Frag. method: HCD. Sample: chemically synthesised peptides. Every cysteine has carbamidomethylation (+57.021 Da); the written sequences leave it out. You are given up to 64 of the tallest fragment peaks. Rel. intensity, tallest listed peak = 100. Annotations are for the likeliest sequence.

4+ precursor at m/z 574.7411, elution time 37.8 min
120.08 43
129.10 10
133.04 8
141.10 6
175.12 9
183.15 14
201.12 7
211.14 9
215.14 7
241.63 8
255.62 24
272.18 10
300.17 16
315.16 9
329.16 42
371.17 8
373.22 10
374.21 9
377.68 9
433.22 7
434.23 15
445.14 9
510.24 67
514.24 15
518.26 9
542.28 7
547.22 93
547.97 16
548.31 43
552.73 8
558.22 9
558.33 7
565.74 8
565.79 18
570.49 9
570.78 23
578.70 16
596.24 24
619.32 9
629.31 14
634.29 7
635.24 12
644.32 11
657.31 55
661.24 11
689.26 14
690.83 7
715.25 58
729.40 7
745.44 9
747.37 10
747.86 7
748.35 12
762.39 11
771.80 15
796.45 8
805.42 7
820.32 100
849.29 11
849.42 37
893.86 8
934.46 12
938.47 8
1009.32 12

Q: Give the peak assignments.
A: 175.12 (y1 +R) | 689.26 (y5) | 849.29 (y6 +C) | 1009.32 (y7 +C) | 578.70 (y8++ +F) | 635.24 (y9++ +I) | 715.25 (y10++ +C) | 771.80 (y11++ +I) | 820.32 (y12++ +P) | 547.22 (y12+++) | 893.86 (y13++ +F) | 596.24 (y13+++) | 510.24 (b4) | 255.62 (b4++) | 657.31 (b5 +F) | 329.16 (b5++) | 377.68 (b6++ +P) | 434.23 (b7++ +I) | 514.24 (b8++ +C) | 570.78 (b9++ +I) | 644.32 (b10++ +F) | 629.31 (a5) | 570.49 (precursor-NH3++++) | 183.15 (internal PI-CO) | 211.14 (internal PI) | 371.17 (internal PIC) | 120.08 (imm(F)) | 133.04 (imm(C(cam)))

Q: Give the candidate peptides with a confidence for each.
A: RDTHFPICIFCCGCCHR (very high, 99%)

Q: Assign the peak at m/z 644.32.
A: Identity of m/z 644.32: b10++ - the first 10 residues (RDTHFPICIF), charge 2+.

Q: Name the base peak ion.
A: Peak m/z 820.32 -> y12++: the last 12 residues (PICIFCCGCCHR), charge 2+.

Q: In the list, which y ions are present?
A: y1, y5, y6, y7, y8, y9, y10, y11, y12 and y13.

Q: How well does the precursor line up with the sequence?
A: Calculated m/z 574.7417 implies an error of -1.0 ppm.